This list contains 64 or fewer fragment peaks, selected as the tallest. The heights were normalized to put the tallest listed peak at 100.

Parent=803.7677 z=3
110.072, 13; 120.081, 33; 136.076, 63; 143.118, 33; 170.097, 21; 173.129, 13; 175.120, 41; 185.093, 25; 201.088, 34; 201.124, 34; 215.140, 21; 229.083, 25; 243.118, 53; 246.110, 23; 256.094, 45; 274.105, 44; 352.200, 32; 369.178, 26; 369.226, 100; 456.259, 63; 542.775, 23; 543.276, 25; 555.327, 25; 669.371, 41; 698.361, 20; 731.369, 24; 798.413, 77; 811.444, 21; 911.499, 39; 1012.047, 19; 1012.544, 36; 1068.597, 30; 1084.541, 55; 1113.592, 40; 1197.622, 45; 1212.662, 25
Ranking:
* [Carbamidomethyl]-DTLTSRPAQGIVTTLENVSPPR | 0.70
* anything else | 0.30
Precursor neutral mass: 2408.281 Da
Assignments: [(173.129, "int(VT-CO)"), (175.120, "y1+"), (185.093, "int(SP)"), (201.124, "int(VT)"), (215.140, "int(TL)"), (246.110, "a2+"), (256.094, "b2-H2O+"), (274.105, "b2+"), (352.200, "y3-NH3+"), (369.178, "b3-H2O+"), (369.226, "y3+"), (456.259, "y4+"), (542.775, "b10++"), (543.276, "b10++ M+1"), (555.327, "y5+"), (669.371, "y6+"), (731.369, "b6+"), (798.413, "y7+"), (911.499, "y8+"), (1012.047, "y19++"), (1012.544, "y9+"), (1068.597, "y20++"), (1084.541, "b10+"), (1113.592, "y10+"), (1197.622, "b11+"), (1212.662, "y11+")]

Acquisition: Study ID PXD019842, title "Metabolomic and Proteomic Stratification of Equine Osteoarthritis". The sample analysed here came from Equus caballus. Experimental condition: material: synovial fluid; extract: ProteoMiner depleted. Peptides were produced with trypsin as the protease. The spectra were recorded on Q Exactive.